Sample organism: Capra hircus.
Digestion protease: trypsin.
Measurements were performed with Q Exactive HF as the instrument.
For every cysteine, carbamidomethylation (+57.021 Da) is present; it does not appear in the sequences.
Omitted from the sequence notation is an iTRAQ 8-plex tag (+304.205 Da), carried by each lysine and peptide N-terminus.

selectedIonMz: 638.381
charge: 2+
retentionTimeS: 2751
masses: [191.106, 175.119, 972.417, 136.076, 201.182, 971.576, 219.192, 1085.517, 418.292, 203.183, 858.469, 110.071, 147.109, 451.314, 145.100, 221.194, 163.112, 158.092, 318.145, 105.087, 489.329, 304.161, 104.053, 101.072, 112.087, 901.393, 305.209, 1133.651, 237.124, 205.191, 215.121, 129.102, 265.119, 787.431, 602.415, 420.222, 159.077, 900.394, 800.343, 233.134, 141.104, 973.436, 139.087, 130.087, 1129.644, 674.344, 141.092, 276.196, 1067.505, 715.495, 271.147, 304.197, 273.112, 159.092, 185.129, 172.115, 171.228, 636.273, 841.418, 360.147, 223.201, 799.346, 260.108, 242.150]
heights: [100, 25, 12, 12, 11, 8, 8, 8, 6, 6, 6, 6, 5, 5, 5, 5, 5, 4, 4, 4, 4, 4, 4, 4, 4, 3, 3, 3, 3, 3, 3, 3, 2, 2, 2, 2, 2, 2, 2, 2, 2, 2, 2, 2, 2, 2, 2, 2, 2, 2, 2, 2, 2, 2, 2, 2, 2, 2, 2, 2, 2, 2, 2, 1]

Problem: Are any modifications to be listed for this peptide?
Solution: Nope.

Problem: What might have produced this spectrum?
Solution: LALLQEER
ID confidence: 98%

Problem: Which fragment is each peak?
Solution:
mz,ion
175.119,y1
304.161,y2
674.344,y5
787.431,y6
858.469,y7
418.292,b1
489.329,b2
602.415,b3
715.495,b4
158.092,y1-NH3
101.072,imm Q
112.087,imm R-NH3
305.209,cleaved tag

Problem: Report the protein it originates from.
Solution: Golgin B1 (GOLGB1, A0A452GBN0), residues 1536 to 1543; it is shared, with other genes numbering 3.

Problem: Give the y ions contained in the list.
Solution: y1, y2, y5, y6 and y7.

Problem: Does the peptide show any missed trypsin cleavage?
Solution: No site was missed.